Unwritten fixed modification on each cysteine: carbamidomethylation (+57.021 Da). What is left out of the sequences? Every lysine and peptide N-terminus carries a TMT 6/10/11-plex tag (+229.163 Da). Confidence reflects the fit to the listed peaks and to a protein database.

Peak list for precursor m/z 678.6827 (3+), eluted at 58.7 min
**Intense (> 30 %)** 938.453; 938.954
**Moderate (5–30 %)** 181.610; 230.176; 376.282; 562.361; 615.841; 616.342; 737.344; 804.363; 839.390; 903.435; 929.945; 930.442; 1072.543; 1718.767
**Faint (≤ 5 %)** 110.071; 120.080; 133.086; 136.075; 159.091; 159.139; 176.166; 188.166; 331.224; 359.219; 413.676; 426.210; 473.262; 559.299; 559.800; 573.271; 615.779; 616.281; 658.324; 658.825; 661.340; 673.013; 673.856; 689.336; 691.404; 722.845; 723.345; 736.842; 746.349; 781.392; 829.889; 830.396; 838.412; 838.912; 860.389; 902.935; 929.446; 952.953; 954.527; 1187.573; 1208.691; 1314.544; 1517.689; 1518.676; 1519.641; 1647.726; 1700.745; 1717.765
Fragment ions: no ion series assigned
Sequence: no confident match

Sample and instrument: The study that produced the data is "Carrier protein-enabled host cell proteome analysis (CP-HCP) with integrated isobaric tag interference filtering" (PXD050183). The sample comes from Escherichia coli. Recorded for this sample: strain: DH5-alpha; material: cell lysate digest; medium: LB broth. Proteins were digested with trypsin. MS/MS on Orbitrap Fusion, fragmentation by HCD.